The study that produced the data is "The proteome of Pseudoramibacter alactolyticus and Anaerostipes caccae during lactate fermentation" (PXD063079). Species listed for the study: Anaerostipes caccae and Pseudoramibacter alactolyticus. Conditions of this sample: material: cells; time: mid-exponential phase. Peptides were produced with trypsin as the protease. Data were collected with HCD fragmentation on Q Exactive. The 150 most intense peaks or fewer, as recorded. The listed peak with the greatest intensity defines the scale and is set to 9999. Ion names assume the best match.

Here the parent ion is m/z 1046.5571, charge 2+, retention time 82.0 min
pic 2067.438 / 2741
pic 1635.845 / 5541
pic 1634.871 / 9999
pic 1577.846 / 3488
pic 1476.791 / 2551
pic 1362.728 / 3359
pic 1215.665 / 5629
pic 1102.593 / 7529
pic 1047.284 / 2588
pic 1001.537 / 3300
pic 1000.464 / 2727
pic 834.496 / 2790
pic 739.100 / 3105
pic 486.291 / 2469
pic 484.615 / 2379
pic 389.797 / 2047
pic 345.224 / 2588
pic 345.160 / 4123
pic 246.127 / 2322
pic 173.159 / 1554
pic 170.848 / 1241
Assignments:
m/z 345.224: y3 +GIR
m/z 1001.537: y8
m/z 1102.593: y9 +T
m/z 1215.665: y10 +I
m/z 1362.728: y11 +F
m/z 1476.791: y12 +N
m/z 1577.846: y13 +T
m/z 1634.871: y14 +G
m/z 345.160: b3 +LAC[+57.0215]
Proposed peptide: LAC[+57.0215]IGTNFITDWLLEGIR (high, 90%)
Mods: carbamidomethylation on C3; Error: +8.3 ppm; Intensity explained: 57%; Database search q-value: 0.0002; Source protein: Oxidoreductase, NAD-binding domain protein (ANACAC_00074, B0M947); Taxon: Anaerostipes caccae